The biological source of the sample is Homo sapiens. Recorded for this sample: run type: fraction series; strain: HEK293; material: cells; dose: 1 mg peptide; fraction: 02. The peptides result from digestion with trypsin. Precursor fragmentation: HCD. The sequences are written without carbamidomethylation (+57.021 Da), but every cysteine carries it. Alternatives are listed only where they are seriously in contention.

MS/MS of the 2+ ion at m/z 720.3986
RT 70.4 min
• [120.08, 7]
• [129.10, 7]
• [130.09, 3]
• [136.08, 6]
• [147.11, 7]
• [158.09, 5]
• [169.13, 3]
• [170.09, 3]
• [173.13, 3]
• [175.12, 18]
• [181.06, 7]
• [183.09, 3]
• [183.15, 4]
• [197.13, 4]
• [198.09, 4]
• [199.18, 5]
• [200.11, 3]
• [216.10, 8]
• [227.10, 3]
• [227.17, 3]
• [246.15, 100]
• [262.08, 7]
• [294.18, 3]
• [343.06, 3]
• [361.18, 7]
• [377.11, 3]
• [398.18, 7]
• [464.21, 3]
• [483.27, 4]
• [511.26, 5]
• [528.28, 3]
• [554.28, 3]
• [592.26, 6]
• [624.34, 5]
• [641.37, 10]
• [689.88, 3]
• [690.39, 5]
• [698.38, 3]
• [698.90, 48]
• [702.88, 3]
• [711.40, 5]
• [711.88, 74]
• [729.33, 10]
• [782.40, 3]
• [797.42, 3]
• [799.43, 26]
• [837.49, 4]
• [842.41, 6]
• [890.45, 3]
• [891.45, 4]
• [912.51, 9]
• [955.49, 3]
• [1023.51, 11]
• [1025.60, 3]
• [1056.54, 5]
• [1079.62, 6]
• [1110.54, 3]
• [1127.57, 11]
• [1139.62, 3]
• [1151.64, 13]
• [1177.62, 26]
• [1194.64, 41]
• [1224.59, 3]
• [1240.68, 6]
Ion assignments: y1-17 (158.09) | int PV-28 (169.13) | y1 (175.12) | int PV (197.13) | int TN-18 (198.09) | int II-28 (199.18) | b1 (200.11) | int TN (216.10) | int II (227.17) | y2 (246.15) | y3 (361.18) | b3-17 (398.18) | b4-17 (511.26) | b4 (528.28) | int PVIED (554.28) | b5-17 (624.34) | b5 (641.37) | precursor-18(2+) (711.40) | precursor-17(2+) (711.88) | y7-17 (782.40) | y7 (799.43) | b7 (837.49) | y8 (912.51) | y9 (1025.60) | b9 (1079.62) | b10-17 (1177.62) | b10 (1194.64) | y11 (1240.68)
Best match: [Carbamyl]-RTNIIPVIEDAR - more likely than not, 70%; or [Carbamyl]-RTNIIPVLEDAR - less likely, 30%
These differ only by I and L, which have the same mass.
Looks chimeric with: NM[Oxidation]DPLNDNVATLLHQSSDR (3+, m/z 719.34): b2 (262.08) | b3 (377.11) | y4 (464.21) | y5 (592.26) | y6 (729.33) | y7 (842.41) | y8 (955.49) | y9 (1056.54) | y10 (1127.57)